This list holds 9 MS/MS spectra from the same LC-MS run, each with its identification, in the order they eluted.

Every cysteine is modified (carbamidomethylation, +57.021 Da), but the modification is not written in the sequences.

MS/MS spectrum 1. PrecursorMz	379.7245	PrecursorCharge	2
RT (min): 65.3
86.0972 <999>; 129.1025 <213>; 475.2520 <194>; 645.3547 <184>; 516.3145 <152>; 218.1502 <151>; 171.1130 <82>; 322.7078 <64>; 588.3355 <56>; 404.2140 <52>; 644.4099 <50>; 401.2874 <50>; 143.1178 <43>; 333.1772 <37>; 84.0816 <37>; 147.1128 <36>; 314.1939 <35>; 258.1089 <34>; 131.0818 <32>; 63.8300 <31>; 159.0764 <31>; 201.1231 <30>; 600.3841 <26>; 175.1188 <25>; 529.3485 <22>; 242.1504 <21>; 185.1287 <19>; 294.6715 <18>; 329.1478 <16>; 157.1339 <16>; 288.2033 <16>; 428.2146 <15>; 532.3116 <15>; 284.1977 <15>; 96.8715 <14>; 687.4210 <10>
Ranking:
- LGIAADAK (prob. 99%)
Mass error: +1.4 ppm
Assignments: {"immonium K-17": 84.0816, "immonium L/I": 86.0972, "y1-18": 129.1025, "a2": 143.1178, "y1": 147.1128, "internal-IA-28": 157.1339, "b2": 171.1130, "internal-IA": 185.1287, "y2-17": 201.1231, "y2": 218.1502, "internal-GIA": 242.1504, "internal-AAD": 258.1089, "b3": 284.1977, "y6^2": 294.6715, "internal-AADA": 329.1478, "y3": 333.1772, "y4": 404.2140, "y5": 475.2520, "y6": 588.3355, "y7": 645.3547}

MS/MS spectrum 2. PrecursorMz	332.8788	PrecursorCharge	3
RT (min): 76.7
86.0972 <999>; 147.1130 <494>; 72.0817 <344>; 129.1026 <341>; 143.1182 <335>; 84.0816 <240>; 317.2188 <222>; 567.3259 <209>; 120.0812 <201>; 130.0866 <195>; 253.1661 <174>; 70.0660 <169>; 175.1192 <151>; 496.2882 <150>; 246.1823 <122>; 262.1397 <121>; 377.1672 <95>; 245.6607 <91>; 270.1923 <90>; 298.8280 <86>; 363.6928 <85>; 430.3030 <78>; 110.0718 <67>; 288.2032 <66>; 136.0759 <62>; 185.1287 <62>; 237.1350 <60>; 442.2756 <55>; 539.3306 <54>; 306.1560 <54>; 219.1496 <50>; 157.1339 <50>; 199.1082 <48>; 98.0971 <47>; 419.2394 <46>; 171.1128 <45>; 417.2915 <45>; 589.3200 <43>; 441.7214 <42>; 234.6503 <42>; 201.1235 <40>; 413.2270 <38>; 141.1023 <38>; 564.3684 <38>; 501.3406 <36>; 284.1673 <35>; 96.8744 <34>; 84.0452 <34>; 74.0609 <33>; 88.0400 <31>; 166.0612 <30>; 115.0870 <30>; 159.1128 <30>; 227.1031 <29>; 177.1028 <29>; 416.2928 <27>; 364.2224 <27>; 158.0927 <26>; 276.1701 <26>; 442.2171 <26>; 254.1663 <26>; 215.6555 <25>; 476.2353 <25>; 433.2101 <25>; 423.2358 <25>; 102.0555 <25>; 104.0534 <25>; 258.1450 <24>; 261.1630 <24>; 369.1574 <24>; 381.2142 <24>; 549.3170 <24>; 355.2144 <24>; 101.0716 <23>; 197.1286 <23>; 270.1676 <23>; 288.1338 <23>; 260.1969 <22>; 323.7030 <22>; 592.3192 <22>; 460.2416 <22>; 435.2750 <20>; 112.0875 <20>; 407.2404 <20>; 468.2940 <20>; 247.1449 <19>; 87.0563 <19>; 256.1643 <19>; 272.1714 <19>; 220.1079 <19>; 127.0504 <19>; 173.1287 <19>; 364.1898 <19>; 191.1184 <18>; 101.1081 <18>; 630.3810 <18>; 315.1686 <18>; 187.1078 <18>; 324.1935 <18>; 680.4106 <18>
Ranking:
- LRPEALAVK (prob. 99%)
Mass error: +1.8 ppm
Assignments: {"immonium P": 70.0660, "immonium V": 72.0817, "y1^2": 74.0609, "immonium E-18": 84.0452, "immonium K-17": 84.0816, "immonium L/I": 86.0972, "immonium K": 101.1081, "immonium E": 102.0555, "immonium R-17": 112.0875, "y1-18": 129.1026, "y1-17": 130.0866, "internal-AV-28": 143.1182, "y1": 147.1130, "internal-AL-28": 157.1339, "y3^2": 159.1128, "internal-AV": 171.1128, "b3-18^2": 175.1192, "internal-AL": 185.1287, "internal-PE-28": 199.1082, "y4^2": 215.6555, "internal-PE": 227.1031, "y2": 246.1823, "b2-17": 253.1661, "internal-ALA": 256.1643, "b2": 270.1923, "b5^2": 284.1673, "y3": 317.2188, "y7-18^2": 355.2144, "y7^2": 364.2224, "y4": 430.3030, "y8^2": 442.2756, "a4": 468.2940, "b4": 496.2882, "y5": 501.3406, "a5": 539.3306, "b5-18": 549.3170, "b5": 567.3259, "y6": 630.3810, "b6": 680.4106}

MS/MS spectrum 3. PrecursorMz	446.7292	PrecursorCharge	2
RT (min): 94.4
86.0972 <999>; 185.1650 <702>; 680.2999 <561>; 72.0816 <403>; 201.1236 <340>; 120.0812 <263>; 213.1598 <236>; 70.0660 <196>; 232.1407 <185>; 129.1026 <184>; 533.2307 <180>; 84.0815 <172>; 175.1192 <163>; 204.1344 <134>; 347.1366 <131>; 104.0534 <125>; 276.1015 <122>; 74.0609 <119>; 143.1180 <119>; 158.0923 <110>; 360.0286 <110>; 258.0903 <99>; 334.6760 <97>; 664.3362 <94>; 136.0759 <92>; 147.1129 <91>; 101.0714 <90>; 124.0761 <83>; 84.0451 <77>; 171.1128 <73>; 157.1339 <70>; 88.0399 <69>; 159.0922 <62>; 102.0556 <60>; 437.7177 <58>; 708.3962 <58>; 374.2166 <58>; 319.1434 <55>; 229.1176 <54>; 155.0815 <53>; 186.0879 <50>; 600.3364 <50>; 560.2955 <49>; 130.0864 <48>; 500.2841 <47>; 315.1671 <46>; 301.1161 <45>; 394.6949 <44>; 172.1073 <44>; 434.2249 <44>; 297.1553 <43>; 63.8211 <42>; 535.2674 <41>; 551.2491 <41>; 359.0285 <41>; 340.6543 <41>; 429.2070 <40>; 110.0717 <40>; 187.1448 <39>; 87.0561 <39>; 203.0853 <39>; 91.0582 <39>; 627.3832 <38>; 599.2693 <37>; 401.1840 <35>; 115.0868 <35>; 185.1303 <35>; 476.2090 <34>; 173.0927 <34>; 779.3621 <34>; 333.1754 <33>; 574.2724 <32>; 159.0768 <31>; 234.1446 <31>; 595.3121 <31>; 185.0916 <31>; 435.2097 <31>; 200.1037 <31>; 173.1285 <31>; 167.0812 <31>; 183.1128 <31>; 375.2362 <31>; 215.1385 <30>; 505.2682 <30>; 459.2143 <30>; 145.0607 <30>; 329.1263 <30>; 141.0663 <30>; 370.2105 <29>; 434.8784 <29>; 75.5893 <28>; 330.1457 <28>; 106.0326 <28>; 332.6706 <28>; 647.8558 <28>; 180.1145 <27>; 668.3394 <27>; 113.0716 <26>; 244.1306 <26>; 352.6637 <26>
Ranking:
- LVFGEDGR (prob. 99%)
Mass error: -1.3 ppm
Assignments: {"immonium V": 72.0816, "immonium E-18": 84.0451, "immonium L/I": 86.0972, "immonium D": 88.0399, "immonium E": 102.0556, "immonium F": 120.0812, "y1-17": 158.0923, "y1": 175.1192, "a2": 185.1650, "b2": 213.1598, "y2": 232.1407, "y6^2": 340.6543, "y4": 476.2090, "y5": 533.2307, "y6": 680.2999, "y7": 779.3621}

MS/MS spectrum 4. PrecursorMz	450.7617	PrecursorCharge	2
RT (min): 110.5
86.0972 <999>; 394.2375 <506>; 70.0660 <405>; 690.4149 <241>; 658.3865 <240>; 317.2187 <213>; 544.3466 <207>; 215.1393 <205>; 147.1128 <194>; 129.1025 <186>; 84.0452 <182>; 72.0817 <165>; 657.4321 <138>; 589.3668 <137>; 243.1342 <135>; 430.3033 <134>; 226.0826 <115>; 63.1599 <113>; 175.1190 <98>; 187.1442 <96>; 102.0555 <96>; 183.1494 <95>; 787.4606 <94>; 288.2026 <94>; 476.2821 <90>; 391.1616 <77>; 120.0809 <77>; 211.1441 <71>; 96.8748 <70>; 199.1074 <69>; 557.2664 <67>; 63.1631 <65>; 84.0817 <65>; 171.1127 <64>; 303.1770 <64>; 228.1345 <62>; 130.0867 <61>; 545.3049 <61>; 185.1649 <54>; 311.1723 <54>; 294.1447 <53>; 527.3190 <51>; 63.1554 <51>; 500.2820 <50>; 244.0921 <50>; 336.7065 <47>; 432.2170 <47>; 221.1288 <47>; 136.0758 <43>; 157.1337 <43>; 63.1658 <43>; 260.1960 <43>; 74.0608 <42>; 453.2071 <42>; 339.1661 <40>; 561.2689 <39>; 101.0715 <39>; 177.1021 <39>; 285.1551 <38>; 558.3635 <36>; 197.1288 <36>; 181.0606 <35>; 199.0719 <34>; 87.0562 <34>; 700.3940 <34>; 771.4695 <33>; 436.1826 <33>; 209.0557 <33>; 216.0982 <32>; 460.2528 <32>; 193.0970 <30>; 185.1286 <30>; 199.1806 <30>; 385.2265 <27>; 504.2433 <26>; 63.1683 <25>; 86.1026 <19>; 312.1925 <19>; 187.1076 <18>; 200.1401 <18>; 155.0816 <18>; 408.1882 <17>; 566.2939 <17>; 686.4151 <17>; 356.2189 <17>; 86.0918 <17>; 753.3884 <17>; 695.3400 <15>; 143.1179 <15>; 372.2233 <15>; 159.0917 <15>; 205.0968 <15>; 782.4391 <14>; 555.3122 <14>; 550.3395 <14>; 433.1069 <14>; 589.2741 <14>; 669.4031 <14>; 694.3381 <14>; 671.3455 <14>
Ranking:
- ENLNLGLK (prob. 99%)
Mass error: +1.3 ppm
Assignments: {"immonium E-18": 84.0452, "immonium K-17": 84.0817, "immonium L/I": 86.0972, "immonium N": 87.0562, "a1": 102.0555, "y1-18": 129.1025, "y1-17": 130.0867, "y1": 147.1128, "a2": 216.0982, "b2-18": 226.0826, "b2": 244.0921, "y2": 260.1960, "internal-NLG": 285.1551, "y3": 317.2187, "b3-18": 339.1661, "y4": 430.3033, "b4-18": 453.2071, "y5-17": 527.3190, "y5": 544.3466, "b5-18": 566.2939, "y6": 657.4321, "y7": 771.4695}
Probable co-eluting peptide: LPTLTTVR (2+), giving y1 175.1190, b2 211.1441, b3 312.1925, y4 476.2821, y5 589.3668, y6 690.4149

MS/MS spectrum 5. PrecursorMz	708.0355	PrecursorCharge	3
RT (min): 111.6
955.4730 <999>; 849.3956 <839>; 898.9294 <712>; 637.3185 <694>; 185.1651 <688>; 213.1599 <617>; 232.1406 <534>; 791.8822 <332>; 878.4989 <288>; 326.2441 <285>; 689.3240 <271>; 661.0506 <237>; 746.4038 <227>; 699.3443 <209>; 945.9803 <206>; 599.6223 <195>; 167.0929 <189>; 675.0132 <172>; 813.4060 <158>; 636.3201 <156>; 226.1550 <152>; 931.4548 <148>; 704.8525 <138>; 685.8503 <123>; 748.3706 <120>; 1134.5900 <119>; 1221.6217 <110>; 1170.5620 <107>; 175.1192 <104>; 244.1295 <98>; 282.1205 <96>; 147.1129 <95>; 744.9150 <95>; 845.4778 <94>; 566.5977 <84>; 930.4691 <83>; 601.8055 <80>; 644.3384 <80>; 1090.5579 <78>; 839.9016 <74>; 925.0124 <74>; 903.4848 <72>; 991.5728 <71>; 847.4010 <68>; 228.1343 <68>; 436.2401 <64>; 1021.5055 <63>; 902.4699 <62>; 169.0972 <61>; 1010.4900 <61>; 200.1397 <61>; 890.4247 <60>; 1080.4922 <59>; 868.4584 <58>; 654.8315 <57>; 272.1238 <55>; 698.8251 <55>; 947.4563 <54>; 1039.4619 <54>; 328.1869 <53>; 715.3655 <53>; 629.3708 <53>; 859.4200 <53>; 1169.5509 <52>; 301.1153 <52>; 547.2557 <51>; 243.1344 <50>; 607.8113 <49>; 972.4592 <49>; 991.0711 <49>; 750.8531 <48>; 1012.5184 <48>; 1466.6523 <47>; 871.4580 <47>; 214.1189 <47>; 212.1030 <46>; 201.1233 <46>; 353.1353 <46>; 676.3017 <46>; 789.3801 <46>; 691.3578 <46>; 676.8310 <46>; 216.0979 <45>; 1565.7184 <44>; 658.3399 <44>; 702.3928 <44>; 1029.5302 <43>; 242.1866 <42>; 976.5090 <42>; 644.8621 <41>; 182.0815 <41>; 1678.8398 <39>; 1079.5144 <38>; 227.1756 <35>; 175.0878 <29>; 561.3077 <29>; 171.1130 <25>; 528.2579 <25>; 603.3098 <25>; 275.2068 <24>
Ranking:
- VILVDSSHGEVDRPSLADGR (prob. 99%)
Mass error: +1.5 ppm
Assignments: {"y1": 175.1192, "a2": 185.1651, "internal-SL": 201.1233, "b2": 213.1599, "internal-IL": 227.1756, "y2": 232.1406, "internal-SHG": 282.1205, "b3": 326.2441, "internal-LVD": 328.1869, "y8^2": 436.2401, "y17^3": 599.6223, "y11^2": 607.8113, "y12^2": 636.3201, "y18^3": 637.3185, "y19^3": 675.0132, "y13^2": 704.8525, "y14^2": 748.3706, "y15^2": 791.8822, "y16^2": 849.3956, "y17-17^2": 890.4247, "y17^2": 898.9294, "b18^2": 945.9803, "y18^2": 955.4730, "y15-17": 1565.7184}
Probable co-eluting peptide: AAALNMVPTTTGAAK (2+), giving y1 147.1129, b3 214.1189, y8 746.4038, y9 845.4778, y10 976.5090, y11 1090.5579

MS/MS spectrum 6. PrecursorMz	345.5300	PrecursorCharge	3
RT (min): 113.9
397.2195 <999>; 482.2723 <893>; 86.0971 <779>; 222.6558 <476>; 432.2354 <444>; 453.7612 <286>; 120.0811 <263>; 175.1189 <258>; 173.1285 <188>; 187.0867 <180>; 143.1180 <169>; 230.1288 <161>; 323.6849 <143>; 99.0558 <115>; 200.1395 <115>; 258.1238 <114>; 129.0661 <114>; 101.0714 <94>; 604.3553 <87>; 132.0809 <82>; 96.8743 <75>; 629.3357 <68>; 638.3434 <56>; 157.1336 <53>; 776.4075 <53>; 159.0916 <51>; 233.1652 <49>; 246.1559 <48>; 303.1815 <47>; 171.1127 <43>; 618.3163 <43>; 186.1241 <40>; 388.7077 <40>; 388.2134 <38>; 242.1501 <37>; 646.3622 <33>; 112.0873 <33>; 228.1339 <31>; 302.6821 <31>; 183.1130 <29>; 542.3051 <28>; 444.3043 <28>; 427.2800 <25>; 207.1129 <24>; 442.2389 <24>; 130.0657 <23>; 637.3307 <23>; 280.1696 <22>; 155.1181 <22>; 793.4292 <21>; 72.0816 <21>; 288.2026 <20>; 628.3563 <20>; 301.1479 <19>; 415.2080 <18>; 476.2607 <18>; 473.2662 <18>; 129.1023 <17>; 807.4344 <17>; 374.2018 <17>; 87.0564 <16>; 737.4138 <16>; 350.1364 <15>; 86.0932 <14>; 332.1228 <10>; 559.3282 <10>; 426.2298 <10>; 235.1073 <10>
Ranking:
- AGIFSDLRR (prob. 99%)
Mass error: +1.2 ppm
Assignments: {"immonium L/I": 86.0971, "a2": 101.0714, "immonium R-17": 112.0873, "immonium F": 120.0811, "b2": 129.0661, "internal-GI-28": 143.1180, "internal-GI": 171.1127, "y1": 175.1189, "internal-FS-28": 207.1129, "y3^2": 222.6558, "internal-FS": 235.1073, "b3": 242.1501, "y4^2": 280.1696, "y5^2": 323.6849, "internal-FSD-18": 332.1228, "internal-FSD": 350.1364, "y6-18^2": 388.2134, "y6-17^2": 388.7077, "y6^2": 397.2195, "y3-17": 427.2800, "y3": 444.3043, "y7^2": 453.7612, "y8-18^2": 473.2662, "y8^2": 482.2723, "y4-17": 542.3051, "y4": 559.3282, "y5-18": 628.3563, "y5-17": 629.3357, "y5": 646.3622, "y6-17": 776.4075, "y6": 793.4292}

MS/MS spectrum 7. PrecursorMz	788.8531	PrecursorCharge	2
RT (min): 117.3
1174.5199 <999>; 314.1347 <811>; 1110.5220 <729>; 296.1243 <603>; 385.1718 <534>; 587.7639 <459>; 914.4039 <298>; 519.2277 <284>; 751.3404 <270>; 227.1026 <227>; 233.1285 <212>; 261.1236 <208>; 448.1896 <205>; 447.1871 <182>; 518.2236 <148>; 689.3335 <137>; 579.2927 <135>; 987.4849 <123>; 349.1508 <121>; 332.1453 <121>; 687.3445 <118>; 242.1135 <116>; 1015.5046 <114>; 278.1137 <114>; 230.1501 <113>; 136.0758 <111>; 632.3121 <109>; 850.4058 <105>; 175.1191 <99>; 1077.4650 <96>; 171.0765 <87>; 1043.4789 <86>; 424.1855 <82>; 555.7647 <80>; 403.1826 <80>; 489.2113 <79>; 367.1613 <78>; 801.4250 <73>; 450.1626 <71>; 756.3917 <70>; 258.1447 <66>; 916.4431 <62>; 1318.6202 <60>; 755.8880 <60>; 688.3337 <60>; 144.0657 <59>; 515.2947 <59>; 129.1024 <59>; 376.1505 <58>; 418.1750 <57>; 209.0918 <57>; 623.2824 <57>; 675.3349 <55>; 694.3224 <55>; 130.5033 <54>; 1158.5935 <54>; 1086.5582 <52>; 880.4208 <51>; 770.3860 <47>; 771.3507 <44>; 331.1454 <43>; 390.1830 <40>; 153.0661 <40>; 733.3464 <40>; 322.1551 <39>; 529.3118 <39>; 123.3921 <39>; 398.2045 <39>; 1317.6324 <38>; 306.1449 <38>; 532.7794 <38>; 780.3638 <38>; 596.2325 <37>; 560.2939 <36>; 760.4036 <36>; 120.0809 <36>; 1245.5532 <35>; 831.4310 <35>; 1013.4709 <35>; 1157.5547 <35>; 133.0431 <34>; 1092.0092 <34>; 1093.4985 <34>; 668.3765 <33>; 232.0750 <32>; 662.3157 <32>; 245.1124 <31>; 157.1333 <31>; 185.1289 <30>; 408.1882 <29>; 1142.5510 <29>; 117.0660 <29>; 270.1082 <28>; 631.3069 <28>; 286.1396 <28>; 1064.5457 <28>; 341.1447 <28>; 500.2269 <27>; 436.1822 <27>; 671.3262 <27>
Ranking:
- (ac)-TTSAPYYGDSAVM(ox)R (prob. 99%)
Mass error: +2.6 ppm
Assignments: {"immonium Y": 136.0758, "b1": 144.0657, "y1": 175.1191, "b2-18": 227.1026, "internal-PY-28": 233.1285, "b2": 245.1124, "internal-SAV": 258.1447, "internal-PY": 261.1236, "b3-18": 314.1347, "y2": 322.1551, "b3": 332.1453, "b4-18": 385.1718, "b4": 403.1826, "internal-PYY": 424.1855, "y5-64": 515.2947, "y10-64^2": 555.7647, "y5": 579.2927, "y10^2": 587.7639, "internal-PYYGD": 596.2325, "y11^2": 623.2824, "y7-64": 687.3445, "y6": 694.3224, "y7": 751.3404, "y8-64": 850.4058, "y8": 914.4039, "y9-64": 1013.4709, "y9": 1077.4650, "y10-64": 1110.5220, "y10": 1174.5199, "y11": 1245.5532}

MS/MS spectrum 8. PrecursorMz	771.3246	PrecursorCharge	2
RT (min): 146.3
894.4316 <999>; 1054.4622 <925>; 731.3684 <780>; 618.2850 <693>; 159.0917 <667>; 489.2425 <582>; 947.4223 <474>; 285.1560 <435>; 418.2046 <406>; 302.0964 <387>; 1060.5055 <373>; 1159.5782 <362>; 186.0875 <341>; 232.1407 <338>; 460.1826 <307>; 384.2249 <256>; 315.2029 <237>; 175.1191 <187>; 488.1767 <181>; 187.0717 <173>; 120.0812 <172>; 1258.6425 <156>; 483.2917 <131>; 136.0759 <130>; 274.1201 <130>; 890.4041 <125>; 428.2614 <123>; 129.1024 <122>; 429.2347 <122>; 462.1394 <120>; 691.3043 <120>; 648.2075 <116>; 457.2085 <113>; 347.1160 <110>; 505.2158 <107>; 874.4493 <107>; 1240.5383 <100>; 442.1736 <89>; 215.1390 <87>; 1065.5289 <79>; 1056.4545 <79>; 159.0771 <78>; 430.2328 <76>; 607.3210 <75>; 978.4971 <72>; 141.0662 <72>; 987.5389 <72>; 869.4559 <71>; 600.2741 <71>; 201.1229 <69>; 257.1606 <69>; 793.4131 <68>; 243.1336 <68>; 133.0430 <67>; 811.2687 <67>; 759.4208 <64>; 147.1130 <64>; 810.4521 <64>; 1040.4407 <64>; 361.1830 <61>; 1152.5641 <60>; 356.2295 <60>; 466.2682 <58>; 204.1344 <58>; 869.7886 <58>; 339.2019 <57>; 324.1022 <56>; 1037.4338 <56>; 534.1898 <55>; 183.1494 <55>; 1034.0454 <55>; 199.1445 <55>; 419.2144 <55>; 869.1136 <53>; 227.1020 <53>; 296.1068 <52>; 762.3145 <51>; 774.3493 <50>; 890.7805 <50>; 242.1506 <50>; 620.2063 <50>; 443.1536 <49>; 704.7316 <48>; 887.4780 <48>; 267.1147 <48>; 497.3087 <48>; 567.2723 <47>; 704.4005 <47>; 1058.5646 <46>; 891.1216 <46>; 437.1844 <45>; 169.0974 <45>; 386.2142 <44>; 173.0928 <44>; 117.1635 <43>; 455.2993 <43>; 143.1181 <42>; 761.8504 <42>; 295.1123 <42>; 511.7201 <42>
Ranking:
- ADDWCYLEAGEGR (prob. 99%)
Mass error: +6.1 ppm
Assignments: {"immonium C(cam)": 133.0430, "immonium Y": 136.0759, "a2": 159.0771, "immonium W": 159.0917, "y1": 175.1191, "b2": 187.0717, "internal-LE-28": 215.1390, "y2": 232.1407, "internal-LE": 243.1336, "internal-CY-28": 296.1068, "b3": 302.0964, "internal-CY": 324.1022, "internal-WC": 347.1160, "y3": 361.1830, "y4": 418.2046, "internal-CYL": 437.1844, "a4": 460.1826, "b4": 488.1767, "y5": 489.2425, "y6-18": 600.2741, "y6": 618.2850, "b5": 648.2075, "y7": 731.3684, "precursor-18^2": 762.3145, "b6": 811.2687, "y8": 894.4316, "y9-17": 1037.4338, "y9": 1054.4622, "y10": 1240.5383}
Probable co-eluting peptide: ANVVVIGAQWGDEGK (2+), giving y1 147.1130, b2 186.0875, y2 204.1344, b3 285.1560, b4 384.2249, b5 483.2917, y6 691.3043, y8 890.4041, y9 947.4223, y10 1060.5055, y11 1159.5782, y12 1258.6425

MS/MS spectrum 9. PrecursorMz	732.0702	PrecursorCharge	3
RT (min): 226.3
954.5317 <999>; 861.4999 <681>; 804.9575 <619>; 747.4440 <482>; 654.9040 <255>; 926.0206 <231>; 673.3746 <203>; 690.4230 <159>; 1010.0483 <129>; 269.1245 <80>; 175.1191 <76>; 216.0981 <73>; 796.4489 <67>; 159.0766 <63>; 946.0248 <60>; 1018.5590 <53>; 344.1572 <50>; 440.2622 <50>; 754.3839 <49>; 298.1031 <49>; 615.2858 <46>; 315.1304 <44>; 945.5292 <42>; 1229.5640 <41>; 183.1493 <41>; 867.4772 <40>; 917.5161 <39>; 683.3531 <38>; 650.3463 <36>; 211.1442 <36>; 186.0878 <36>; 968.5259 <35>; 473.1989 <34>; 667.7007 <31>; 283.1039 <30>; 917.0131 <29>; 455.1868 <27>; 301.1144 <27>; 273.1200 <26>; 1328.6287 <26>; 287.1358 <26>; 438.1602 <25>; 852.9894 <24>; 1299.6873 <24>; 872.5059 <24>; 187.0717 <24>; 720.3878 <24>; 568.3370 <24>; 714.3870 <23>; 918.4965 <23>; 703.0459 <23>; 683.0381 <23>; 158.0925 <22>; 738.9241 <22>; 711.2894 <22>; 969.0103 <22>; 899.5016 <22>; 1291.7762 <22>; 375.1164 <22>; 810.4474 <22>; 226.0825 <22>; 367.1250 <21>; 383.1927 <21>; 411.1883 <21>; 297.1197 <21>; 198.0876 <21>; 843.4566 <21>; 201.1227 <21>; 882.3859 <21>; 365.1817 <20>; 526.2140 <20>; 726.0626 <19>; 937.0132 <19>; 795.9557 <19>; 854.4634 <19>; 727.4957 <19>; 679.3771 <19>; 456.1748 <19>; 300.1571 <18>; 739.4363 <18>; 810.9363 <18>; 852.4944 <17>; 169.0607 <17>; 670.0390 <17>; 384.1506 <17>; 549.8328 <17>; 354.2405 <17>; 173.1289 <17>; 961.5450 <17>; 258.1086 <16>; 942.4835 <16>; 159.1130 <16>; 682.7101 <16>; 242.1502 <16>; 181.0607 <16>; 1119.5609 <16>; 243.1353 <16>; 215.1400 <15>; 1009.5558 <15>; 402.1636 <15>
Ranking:
- ASQGELDNAPLIEEILGLRR (prob. 99%)
Mass error: +6.1 ppm
Assignments: {"y1-17": 158.0925, "b2": 159.0766, "internal-GE-18": 169.0607, "y1": 175.1191, "internal-PL-28": 183.1493, "internal-QG": 186.0878, "internal-GE": 187.0717, "internal-SQ-18": 198.0876, "internal-PL": 211.1442, "internal-EL-28": 215.1400, "internal-SQ": 216.0981, "internal-EL": 243.1353, "b3-18": 269.1245, "internal-SQG": 273.1200, "b3": 287.1358, "internal-QGE-18": 297.1197, "internal-GEL": 300.1571, "internal-DNA": 301.1144, "internal-QGE": 315.1304, "b4": 344.1572, "internal-SQGE": 402.1636, "b5-18": 455.1868, "b5-17": 456.1748, "b5": 473.1989, "y9^2": 549.8328, "y11^2": 654.9040, "y18^3": 679.3771, "y12^2": 690.4230, "precursor-18^3": 726.0626, "y6": 727.4957, "y13-17^2": 738.9241, "y13^2": 747.4440, "y14-18^2": 795.9557, "y14-17^2": 796.4489, "y14^2": 804.9575, "y15-18^2": 852.4944, "y15-17^2": 852.9894, "y15^2": 861.4999, "y16-18^2": 917.0131, "y16-17^2": 917.5161, "y16^2": 926.0206, "y17-18^2": 945.5292, "y17-17^2": 946.0248, "y17^2": 954.5317, "y18-18^2": 1009.5558, "y18-17^2": 1010.0483, "y18^2": 1018.5590, "y11-17": 1291.7762}

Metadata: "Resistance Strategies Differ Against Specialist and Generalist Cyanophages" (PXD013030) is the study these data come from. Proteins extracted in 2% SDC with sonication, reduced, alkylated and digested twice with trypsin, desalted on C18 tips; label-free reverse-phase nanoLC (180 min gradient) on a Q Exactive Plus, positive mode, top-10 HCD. Conditions of this sample: organism: Synechococcus; treatment: cyanophage infection. Cleavage enzyme: trypsin. Fragmented by HCD.